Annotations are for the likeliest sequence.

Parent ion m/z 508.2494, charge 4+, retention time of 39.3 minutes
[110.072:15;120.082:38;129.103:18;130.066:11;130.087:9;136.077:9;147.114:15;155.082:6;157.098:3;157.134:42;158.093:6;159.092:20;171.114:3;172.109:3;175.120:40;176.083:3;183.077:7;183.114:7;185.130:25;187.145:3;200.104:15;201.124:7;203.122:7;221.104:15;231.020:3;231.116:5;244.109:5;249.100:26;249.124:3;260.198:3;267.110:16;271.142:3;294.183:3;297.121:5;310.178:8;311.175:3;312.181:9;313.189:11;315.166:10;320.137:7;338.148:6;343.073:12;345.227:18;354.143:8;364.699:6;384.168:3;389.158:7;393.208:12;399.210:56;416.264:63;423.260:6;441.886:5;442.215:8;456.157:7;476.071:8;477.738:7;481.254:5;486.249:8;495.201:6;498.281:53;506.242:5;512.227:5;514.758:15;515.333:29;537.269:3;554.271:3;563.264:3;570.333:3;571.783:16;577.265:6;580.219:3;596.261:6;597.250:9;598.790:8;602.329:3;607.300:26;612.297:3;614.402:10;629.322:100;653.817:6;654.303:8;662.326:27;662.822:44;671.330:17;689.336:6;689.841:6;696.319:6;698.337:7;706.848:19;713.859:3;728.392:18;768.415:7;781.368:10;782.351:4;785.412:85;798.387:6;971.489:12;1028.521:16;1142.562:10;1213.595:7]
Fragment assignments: 175.12 (y1 +R), 312.18 (y2 +H), 399.21 (y3 +S), 498.28 (y4 +V), 629.32 (y5 +M), 315.17 (y5++), 728.39 (y6 +V), 364.70 (y6++), 785.41 (y7 +G), 393.21 (y7++), 971.49 (y8 +W), 486.25 (y8++), 1028.52 (y9 +G), 514.76 (y9++), 1142.56 (y10 +N), 571.78 (y10++), 200.10 (b2 +QA), 158.09 (y1-NH3), 481.25 (y4-NH3), 612.30 (y5-NH3), 477.74 (y8-NH3++), 506.24 (y9-NH3++), 563.26 (y10-NH3++), 183.08 (b2-NH3), 172.11 (a2), 129.10 (int GV-CO), 157.10 (int GV), 157.13 (int LA-CO), 185.13 (int LA), 203.12 (int VM-CO), 231.12 (int VM), 244.11 (int GW), 110.07 (imm(H)), 159.09 (imm(W))
Peptide matches: {"QAC[Carbamidomethyl]KLAQ[Deamidated]SNGWGVMVSHR": 0.75, "Q[Deamidated]AC[Carbamidomethyl]KLAQSNGWGVMVSHR": 0.15, "QAC[Carbamidomethyl]KLAQSNGWGVMVSHR isolated at M+1": 0.05}
Species: Homo sapiens | Neutral mass: 2028.968 Da

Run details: The material is from Homo sapiens. The technique used to fragment the peptides was HCD.